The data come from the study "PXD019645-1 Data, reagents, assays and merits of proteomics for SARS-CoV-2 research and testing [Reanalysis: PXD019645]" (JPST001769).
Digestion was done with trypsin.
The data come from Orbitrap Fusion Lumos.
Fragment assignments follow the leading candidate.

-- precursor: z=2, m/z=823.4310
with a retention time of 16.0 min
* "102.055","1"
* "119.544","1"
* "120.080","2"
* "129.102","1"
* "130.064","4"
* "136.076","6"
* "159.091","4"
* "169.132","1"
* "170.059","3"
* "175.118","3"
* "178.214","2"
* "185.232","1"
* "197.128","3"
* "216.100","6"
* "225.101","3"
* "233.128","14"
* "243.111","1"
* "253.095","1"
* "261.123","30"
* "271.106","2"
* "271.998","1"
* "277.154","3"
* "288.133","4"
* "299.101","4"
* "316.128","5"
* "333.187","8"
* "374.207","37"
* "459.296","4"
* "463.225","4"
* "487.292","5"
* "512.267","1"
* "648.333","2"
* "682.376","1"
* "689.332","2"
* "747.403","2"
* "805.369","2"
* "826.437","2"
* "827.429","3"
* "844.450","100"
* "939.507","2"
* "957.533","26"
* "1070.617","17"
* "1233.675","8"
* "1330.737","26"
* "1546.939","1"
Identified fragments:
y1	175.118
y3	333.187
y6	648.333
y7	747.403
y7²⁺	374.207
y8	844.450
y9	957.533
y10	1070.617
y11	1233.675
y12	1330.737
b2	316.128
b5	689.332
y8-H2O	826.437
y8-NH3	827.429
a2	288.133
PV-CO internal	169.132
PV internal	197.128
PY-CO internal	233.128
PY internal	261.123
YL internal	277.154
PYLL internal	487.292
PVLSD internal	512.267
Imm-E	102.055
Imm-Y	136.076
Imm-W	159.091
Suggested sequence: WEPYLLPVLSDASR 99%
Chemical formula: C77H116N18O22; Monoisotopic mass: 1644.8512 Da; Precursor error: -2.3 ppm; Intensity explained: 87%; Precursor neutral mass: 1644.847 Da; Residues whose order the peaks leave open: W1-E2, L9-D11, A12-S13